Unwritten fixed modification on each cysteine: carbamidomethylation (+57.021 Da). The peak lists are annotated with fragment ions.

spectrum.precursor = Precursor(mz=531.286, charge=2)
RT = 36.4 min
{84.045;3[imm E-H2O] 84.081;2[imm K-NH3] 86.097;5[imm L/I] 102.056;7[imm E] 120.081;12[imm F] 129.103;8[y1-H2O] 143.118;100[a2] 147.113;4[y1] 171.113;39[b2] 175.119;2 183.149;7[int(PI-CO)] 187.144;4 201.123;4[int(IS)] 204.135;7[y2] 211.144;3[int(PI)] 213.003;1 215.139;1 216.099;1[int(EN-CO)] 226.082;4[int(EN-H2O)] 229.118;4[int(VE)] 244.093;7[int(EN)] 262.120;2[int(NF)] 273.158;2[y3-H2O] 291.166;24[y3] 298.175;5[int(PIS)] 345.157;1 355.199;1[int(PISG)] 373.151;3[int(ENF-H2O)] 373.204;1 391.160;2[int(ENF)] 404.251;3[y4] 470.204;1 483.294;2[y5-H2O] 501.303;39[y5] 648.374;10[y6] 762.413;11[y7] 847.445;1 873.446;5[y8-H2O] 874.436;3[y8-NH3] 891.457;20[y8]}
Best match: AVENFPISGK
Conf.: firm
Next best: nothing close
Elemental formula: C48H76N12O15
Theoretical neutral mass: 1060.5553 Da
Observed mass: 1060.557 Da

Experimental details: In terms of species, the sample is from Microbacterium sp. Enzyme: trypsin. For these measurements the instrument was Q Exactive HF.